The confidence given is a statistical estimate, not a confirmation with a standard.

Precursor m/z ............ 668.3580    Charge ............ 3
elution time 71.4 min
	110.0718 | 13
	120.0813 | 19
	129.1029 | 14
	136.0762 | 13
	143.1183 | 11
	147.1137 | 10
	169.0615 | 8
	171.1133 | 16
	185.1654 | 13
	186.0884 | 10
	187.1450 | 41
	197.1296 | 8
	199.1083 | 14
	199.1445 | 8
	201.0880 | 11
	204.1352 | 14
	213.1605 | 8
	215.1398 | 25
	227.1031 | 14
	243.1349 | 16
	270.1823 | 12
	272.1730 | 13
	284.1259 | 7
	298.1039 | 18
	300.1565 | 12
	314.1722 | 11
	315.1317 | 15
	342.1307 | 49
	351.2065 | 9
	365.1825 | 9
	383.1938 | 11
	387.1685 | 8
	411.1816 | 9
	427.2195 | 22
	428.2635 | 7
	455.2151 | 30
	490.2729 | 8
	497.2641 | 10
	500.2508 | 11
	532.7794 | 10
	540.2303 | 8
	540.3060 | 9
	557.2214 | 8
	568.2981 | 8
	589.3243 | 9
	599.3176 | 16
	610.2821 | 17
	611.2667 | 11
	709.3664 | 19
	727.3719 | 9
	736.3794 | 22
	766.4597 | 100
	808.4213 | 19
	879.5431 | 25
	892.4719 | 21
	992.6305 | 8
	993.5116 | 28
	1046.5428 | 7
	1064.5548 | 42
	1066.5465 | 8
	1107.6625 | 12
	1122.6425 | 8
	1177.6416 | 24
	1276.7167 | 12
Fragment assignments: 147.1137 y1, 204.1352 y2, 351.2065 y3, 599.3176 y5, 736.3794 y6, 892.4719 y8, 993.5116 y9, 497.2641 y9^2, 1064.5548 y10, 532.7794 y10^2, 1177.6416 y11, 589.3243 y11^2, 1276.7167 y12, 186.0884 b2, 315.1317 b3, 727.3719 b7, 129.1029 y1-H2O, 1046.5428 y10-H2O, 169.0615 b2-NH3, 298.1039 b3-NH3, 540.2303 b5-NH3, 610.2821 b6-H2O, 611.2667 b6-NH3, 808.4213 b8-H2O, 270.1823 int(AVV), 300.1565 int(GEI), 314.1722 int(IEA), 110.0718 H immonium, 120.0813 F immonium
Best candidate: QGEIEAVVIATGVHTFFGK - 50%; or QGELEAVVIATGVHTFFGK - 50%
Leucine and isoleucine cannot be told apart here.
Measured neutral mass: 2002.052 Da

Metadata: Proteolytic enzyme: trypsin. Precursor fragmentation: HCD.